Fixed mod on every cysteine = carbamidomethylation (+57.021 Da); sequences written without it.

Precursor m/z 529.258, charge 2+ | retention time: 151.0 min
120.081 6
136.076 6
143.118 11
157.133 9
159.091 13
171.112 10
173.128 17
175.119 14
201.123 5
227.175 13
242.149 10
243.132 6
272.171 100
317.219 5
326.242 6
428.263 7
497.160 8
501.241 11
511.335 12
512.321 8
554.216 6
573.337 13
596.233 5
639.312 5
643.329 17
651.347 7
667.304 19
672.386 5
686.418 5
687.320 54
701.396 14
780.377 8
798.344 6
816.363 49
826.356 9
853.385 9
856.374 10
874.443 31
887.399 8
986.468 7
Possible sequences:
* AGLEWNDPR (0.99)
Formula: C46H68N14O15
Monoisotopic mass: 1056.4989 Da
Cleavages seen: 6 of 8
Explained peaks: 175.119 [y1]; 272.171 [y2]; 501.241 [y4]; 687.320 [y5]; 816.363 [y6]; 986.468 [y8]; 242.149 [b3]; 798.344 [y6-H2O]; 143.118 [GL-CO internal]; 171.112 [GL internal]; 243.132 [LE internal]; 159.091 [immonium W]

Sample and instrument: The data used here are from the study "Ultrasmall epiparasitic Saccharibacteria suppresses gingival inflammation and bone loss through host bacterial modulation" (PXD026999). Sample species: Schaalia odontolytica. Sample conditions: material: cell wall; medium: brain heart infusion (BHI) broth; time: 24 h growth; extract: mutanolysin-released cell wall proteins. Digestion was done with trypsin. Acquired on Orbitrap Fusion.